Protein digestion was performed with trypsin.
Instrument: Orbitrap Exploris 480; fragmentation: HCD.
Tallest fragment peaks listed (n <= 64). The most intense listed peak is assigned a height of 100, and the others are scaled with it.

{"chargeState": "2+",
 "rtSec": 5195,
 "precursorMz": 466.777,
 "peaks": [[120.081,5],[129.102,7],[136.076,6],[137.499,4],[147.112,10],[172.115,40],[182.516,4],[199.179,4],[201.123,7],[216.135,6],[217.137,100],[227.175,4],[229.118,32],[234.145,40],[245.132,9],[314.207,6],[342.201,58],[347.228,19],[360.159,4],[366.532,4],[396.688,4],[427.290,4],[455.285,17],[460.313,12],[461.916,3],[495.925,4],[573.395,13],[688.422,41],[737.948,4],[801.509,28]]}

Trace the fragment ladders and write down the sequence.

Precursor neutral mass is 931.539 Da (m/z 466.777, charge state 2+).

Beginning at water plus a proton (19.018), read the y ions from the C-terminus:
y1 147.112: +128.094 = K
y2 234.145: +87.033 = S
y3 347.228: +113.083 = L/I
y4 460.313: +113.085 = L/I
y5 573.395: +113.082 = L/I
y6 688.422: +115.027 = D
y7 801.509: +113.087 = L/I
Step from the last y ion to MH+: 131.04 = M

For the b series, read from the N-terminus and start from a proton (1.007):
b2 245.132: +244.125 = a gap (could be F + P, or L/I + M, in either order)
b3 360.159: +115.027 = D

Assigned peptide MLDLLISK, theoretical mass 931.541 Da. Note that the steps do not separate L from I.

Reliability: secure, 99%
Peaks accounted for:
y1: 147.112
y2: 234.145
y3: 347.228
y4: 460.313
y5: 573.395
y6: 688.422
y7: 801.509
b2: 245.132
b3: 360.159
y1-H2O: 129.102
y2-H2O: 216.135
a2: 217.137
internal-LL-CO: 199.179
internal-IS: 201.123
internal-LL: 227.175
internal-LD: 229.118
internal-LIS: 314.207
internal-LDL: 342.201
internal-LLIS: 427.290
internal-LDLL: 455.285